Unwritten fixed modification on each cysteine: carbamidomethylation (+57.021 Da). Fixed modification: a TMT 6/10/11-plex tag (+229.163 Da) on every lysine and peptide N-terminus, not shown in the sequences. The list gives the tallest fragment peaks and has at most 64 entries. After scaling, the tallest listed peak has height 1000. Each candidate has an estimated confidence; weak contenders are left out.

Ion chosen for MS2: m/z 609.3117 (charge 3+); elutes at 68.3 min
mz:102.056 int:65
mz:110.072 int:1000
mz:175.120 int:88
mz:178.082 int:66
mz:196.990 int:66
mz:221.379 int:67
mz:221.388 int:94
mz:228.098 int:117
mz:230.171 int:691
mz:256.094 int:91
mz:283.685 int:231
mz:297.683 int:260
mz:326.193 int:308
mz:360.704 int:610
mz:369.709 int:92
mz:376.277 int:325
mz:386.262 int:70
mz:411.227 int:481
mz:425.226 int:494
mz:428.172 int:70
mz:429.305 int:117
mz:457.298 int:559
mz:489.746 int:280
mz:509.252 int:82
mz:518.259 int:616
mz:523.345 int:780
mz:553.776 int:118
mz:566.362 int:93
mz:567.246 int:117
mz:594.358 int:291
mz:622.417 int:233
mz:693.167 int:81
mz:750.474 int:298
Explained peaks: 376.277 -> y1; 523.345 -> y2; 622.417 -> y3; 750.474 -> y5; 386.262 -> b2; 457.298 -> b3; 594.358 -> b4; 297.683 -> b4^2; 326.193 -> b5^2; 567.246 -> b9^2; 360.704 -> b6-98^2; 425.226 -> b7-98^2; 489.746 -> b8-98^2; 518.259 -> b9-98^2; 553.776 -> b10-98^2; 429.305 -> a3; 566.362 -> a4; 102.056 -> imm(E); 110.072 -> imm(H); 230.171 -> tag ion
Proposed peptide: VGAHGS(+79.97)EEGAVFK (0.99)
Monoisotopic mass: 1824.9177 Da; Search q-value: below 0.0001; Protein match: Cytoskeleton-associated protein 4 (Ckap4, Q8BMK4); Position in protein: 362-374; Protein's organism: Mus musculus; Observed mass: 1824.913 Da

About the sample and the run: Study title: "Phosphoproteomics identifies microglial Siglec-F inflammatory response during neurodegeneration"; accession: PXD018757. Sample species: Mus musculus. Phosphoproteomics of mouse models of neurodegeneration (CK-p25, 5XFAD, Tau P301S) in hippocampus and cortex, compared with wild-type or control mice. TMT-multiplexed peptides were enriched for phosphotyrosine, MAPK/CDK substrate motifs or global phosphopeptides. Recorded for this sample: method: TMT labelled, phosphopeptide enrichment, LC-MS/MS. enzyme=trypsin. Dissociation method: HCD.